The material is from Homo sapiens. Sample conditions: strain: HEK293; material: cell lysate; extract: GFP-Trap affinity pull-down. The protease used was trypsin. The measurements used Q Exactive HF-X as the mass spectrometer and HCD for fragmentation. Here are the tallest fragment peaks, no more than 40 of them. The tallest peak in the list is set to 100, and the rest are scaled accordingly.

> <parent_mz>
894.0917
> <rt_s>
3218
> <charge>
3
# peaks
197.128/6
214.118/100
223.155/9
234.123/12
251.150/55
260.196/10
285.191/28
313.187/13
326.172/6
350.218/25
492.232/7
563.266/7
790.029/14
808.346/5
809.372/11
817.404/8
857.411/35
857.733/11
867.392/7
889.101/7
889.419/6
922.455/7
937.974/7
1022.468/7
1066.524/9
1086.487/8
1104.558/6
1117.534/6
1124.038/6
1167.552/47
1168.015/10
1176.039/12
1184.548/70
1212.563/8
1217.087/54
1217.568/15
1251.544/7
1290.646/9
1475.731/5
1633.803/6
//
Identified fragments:
* 492.232 = y4
* 563.266 = y5
* 808.346 = y7
* 1251.544 = y11
* 1086.487 = y18(2+)
* 1184.548 = y20(2+)
* 214.118 = b3
* 313.187 = b4
* 1176.039 = y20-NH3(2+)
* 285.191 = a4
* 326.172 = int(PVE)
Best candidate: AAAVPVEFQEHHLSEVQNMASEEK
Reliability: high, 90%
Precursor mass error: -2.5 ppm | Bonds covered: 7 of 23 | Taxon: Homo sapiens | Stretches of unproven order: P5-V6, E7-L13, S14-Q17, N18-M19, S21-K24